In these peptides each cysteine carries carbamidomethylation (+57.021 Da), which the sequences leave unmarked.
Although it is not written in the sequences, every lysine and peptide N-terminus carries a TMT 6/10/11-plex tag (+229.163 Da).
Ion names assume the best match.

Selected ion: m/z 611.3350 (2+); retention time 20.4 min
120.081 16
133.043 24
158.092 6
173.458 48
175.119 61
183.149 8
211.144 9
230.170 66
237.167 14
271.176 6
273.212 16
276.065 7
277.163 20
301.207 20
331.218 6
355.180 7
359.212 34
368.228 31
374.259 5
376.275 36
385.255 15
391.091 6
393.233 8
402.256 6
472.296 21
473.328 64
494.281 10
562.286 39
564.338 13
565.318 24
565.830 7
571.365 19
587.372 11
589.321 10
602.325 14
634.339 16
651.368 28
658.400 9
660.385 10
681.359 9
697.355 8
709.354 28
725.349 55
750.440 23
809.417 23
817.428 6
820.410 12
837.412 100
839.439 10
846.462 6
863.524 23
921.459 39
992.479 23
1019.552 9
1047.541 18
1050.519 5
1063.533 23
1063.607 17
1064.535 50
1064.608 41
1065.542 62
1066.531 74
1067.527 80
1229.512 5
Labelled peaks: y(1)+ = 175.119; y(3)+ = 385.255; y(5)+ = 660.385; y(6)+ = 820.410; y(7)+ = 921.459; b(1)+ = 301.207; b(2)+ = 402.256; b(3)+ = 562.286; b(4)+ = 709.354; b(5)+ = 837.412; b(7)+ = 1047.541; y(1)-NH3+ = 158.092; y(2)-NH3+ = 271.176; y(3)-NH3+ = 368.228; a(1)+ = 273.212; a(2)+ = 374.259; a(4)+ = 681.359; a(5)+ = 809.417; a(7)+ = 1019.552; parent-H2O++ = 602.325; imm. F = 120.081; imm. C(cam) = 133.043; intact tag = 230.170
Sequences that fit:
- ATCFQPLR - 99%
Modified residues: only the fixed ones | Elemental formula: C51[13C]4H89N14[15N]O14S | Calculated mass: 1220.6539 Da | Error: +1.3 ppm | Intensity explained: 38% | Backbone bonds with an ion: 6 of 7 | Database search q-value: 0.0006
Apparently also in the isolation window: EIVSGMK (2+, m/z 611.37): y(1)+ = 376.275; b(2)+ = 472.296; y(3)+ = 564.338; b(3)+ = 571.365; y(4)+ = 651.368; b(4)+ = 658.400; y(5)+ = 750.440; b(6)+ = 846.462; y(6)+ = 863.524

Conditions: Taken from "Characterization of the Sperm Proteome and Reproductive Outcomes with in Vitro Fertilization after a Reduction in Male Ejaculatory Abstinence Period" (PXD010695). The sample was taken from Homo sapiens. The sample: material: sperm from semen; clinical group: normal. Digest: trypsin. The instrument in this experiment was Orbitrap Fusion; ions were fragmented by HCD.